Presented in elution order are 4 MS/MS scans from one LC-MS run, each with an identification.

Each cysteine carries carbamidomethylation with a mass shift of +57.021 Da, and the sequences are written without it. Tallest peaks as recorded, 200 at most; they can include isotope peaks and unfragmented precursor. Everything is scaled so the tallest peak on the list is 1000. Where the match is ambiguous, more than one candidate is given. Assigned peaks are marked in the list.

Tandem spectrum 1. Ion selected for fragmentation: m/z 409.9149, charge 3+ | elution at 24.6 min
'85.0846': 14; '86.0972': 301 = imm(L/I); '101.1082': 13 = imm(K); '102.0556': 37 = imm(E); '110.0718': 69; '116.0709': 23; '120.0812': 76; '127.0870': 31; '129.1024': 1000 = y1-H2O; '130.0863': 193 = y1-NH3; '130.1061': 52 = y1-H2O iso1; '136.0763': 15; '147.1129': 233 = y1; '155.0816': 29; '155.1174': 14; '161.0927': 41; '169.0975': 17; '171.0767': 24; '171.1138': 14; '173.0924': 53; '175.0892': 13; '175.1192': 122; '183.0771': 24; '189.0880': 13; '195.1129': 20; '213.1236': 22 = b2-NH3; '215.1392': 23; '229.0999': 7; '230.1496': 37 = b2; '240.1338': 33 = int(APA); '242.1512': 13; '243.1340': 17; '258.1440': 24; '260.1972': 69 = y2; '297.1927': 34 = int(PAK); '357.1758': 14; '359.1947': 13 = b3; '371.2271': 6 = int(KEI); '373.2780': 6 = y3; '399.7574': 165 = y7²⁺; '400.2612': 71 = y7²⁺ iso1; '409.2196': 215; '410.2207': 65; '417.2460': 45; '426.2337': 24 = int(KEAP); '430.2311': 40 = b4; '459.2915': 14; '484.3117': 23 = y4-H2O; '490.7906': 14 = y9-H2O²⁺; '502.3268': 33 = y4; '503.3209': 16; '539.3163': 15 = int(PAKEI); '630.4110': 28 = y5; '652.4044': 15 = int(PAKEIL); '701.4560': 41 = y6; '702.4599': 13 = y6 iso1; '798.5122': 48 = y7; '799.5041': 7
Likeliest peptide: TKEAPAKEILK 99%
Modifications: none; Chemical formula: C55H98N14O17

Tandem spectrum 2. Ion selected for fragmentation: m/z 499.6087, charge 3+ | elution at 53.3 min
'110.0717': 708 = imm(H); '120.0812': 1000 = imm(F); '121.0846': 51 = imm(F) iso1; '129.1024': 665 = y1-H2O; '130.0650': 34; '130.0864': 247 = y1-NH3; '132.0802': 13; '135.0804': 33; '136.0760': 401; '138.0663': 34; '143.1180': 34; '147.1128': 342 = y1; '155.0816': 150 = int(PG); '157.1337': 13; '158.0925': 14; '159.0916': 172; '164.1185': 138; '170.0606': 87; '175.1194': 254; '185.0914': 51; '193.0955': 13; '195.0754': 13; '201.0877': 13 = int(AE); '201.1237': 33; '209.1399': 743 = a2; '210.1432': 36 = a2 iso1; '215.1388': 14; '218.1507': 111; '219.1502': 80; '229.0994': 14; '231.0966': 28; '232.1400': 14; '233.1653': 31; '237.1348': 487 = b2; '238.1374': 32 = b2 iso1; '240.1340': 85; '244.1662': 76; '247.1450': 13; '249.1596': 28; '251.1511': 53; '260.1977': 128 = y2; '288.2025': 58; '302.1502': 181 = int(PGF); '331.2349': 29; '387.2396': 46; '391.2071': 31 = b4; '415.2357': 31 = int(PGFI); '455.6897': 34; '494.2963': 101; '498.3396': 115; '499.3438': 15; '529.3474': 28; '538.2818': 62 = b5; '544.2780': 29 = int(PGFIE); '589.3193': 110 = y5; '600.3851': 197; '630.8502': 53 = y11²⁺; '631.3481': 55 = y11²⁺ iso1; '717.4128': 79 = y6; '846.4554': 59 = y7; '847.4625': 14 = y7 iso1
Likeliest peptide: HVPGFIEKAEELK 99%
Modifications: none; Chemical formula: C69H109N17O20

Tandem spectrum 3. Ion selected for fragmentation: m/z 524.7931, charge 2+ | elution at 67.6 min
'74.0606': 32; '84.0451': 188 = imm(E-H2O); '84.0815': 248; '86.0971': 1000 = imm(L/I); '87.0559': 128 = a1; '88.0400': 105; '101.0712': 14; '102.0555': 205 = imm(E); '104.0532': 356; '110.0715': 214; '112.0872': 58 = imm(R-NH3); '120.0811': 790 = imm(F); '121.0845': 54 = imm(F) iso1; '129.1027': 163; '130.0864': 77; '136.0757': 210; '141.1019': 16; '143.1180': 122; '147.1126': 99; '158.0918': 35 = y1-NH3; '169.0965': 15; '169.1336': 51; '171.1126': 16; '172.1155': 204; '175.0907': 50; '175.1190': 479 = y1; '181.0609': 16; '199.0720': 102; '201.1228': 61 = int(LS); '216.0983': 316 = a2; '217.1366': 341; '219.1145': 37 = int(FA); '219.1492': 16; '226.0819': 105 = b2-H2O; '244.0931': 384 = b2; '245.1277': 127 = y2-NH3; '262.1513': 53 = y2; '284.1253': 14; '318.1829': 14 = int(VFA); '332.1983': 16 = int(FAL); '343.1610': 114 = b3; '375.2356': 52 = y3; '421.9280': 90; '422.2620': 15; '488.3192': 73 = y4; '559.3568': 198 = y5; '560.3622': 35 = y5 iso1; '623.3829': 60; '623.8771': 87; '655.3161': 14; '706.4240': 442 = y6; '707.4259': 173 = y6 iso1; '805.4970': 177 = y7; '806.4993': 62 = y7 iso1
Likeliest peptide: NEVFALLSR 99%
Modifications: none; Chemical formula: C47H77N13O14

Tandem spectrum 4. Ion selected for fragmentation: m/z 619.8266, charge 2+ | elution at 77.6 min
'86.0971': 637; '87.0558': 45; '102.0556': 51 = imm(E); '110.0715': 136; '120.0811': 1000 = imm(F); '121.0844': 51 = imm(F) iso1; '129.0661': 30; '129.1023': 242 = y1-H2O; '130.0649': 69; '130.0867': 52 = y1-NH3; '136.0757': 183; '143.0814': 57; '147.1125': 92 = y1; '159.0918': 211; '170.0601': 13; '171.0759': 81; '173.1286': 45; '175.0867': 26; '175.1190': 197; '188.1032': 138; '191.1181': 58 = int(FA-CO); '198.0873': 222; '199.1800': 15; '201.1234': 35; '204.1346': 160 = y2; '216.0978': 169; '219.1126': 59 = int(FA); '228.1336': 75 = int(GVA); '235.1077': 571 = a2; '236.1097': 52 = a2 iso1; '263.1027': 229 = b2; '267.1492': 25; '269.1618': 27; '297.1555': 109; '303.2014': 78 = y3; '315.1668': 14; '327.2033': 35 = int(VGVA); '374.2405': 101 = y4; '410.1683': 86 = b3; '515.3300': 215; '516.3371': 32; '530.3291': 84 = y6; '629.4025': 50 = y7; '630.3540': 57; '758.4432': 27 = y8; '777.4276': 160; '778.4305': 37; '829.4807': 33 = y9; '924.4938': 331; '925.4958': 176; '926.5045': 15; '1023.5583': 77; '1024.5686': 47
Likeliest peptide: DFFAEVGVAVGK 99%
Modifications: none; Chemical formula: C58H87N13O17; Organism: Arabidopsis thaliana

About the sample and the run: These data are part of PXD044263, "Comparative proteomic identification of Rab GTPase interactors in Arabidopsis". The sample was sourced from Arabidopsis thaliana. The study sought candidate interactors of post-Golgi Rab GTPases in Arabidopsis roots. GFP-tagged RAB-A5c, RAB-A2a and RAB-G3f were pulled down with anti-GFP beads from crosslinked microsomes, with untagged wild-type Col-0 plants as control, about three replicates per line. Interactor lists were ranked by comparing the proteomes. The digesting enzyme was trypsin. MS used: Q Exactive.